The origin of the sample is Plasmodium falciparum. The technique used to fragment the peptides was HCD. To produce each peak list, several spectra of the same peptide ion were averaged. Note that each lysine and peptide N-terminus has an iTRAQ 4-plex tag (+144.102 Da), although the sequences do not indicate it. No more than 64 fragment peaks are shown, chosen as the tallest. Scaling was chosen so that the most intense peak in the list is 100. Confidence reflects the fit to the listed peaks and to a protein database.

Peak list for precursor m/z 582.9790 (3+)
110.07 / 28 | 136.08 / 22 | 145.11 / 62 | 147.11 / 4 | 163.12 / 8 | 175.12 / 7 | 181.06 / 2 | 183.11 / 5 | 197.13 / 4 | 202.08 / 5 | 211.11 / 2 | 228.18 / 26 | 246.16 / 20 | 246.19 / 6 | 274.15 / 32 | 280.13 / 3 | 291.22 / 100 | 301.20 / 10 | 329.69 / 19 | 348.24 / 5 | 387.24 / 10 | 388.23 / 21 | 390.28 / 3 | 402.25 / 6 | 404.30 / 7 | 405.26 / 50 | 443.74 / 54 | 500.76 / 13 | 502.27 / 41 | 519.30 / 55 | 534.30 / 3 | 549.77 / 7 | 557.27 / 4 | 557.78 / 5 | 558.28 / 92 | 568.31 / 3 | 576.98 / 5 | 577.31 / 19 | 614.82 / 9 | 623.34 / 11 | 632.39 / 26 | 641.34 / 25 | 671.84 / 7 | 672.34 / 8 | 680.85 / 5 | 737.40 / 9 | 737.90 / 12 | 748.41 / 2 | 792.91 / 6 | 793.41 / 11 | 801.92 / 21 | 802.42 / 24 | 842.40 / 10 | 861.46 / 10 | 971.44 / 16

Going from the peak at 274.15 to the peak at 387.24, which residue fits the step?
The separation is 113.09, consistent with leucine or isoleucine (L/I) at residue mass 113.08.

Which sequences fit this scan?
EIDRLDNDINNK
Assignment confidence: secure

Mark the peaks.
145.11 = whole tag; 246.16 = a1; 274.15 = b1; 291.22 = y1; 329.69 = b4²⁺; 387.24 = b2; 388.23 = y2-NH3; 405.26 = y2; 443.74 = b6²⁺; 500.76 = b7²⁺; 502.27 = b3; 519.30 = y3; 549.77 = b8-NH3²⁺; 558.28 = b8²⁺; 576.98 = p-H2O³⁺; 577.31 = p-NH3³⁺; 614.82 = b9²⁺; 623.34 = y9²⁺; 632.39 = y4; 641.34 = b4-NH3; 671.84 = b10²⁺; 672.34 = y10-NH3²⁺; 680.85 = y10²⁺; 737.40 = y11²⁺; 737.90 = y11²⁺ 13C; 861.46 = y6